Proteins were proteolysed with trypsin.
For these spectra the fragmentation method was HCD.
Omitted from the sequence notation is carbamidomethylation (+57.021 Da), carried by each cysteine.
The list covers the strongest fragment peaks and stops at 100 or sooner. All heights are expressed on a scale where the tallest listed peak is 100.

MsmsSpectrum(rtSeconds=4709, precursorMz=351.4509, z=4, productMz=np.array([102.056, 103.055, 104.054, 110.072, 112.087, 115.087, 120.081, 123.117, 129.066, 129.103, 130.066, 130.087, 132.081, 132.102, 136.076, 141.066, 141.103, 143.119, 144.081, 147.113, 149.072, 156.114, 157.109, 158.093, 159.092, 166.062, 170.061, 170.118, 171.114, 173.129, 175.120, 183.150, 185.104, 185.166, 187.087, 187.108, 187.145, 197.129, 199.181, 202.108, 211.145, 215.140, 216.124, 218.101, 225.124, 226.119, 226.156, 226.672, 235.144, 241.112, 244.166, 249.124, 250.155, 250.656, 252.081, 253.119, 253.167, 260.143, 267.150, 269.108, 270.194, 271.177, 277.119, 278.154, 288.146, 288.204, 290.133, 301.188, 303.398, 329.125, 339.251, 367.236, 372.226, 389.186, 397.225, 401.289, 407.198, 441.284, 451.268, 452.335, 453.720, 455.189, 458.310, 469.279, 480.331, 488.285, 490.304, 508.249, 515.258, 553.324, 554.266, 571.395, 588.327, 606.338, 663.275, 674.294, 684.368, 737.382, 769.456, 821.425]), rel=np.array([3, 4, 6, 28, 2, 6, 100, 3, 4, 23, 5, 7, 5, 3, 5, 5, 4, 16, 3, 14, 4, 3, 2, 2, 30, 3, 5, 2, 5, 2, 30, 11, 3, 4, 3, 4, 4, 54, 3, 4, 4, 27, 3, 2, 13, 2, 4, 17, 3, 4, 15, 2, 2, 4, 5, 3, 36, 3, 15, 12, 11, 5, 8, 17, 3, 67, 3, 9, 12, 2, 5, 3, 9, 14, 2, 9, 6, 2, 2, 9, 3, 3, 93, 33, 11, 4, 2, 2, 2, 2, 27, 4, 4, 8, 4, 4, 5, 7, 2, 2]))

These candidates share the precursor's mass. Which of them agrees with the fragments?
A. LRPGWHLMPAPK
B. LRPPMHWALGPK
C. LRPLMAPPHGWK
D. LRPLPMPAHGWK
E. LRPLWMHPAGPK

The answer is LRPLWMHPAGPK, option E.

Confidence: high, 99%
Marked peaks: immonium M at 104.054, immonium H at 110.072, immonium R-NH3 at 112.087, y(1)-H2O at 129.103, y(1)-NH3 at 130.087, y(1) at 147.113, immonium W at 159.092, b(3)-H2O^2 at 175.120, int PAG at 226.119, y(2)-H2O at 226.156, y(5)^2 at 235.144, y(2) at 244.166, b(2)-NH3 at 253.167, b(2) at 270.194, y(3) at 301.188, a(3) at 339.251, y(4) at 372.226, int PLW at 397.225, a(4) at 452.335, y(8)-NH3^2 at 453.720, int WMH at 455.189, y(5) at 469.279, b(4) at 480.331, int RPLW at 553.324, y(6) at 606.338, y(7) at 737.382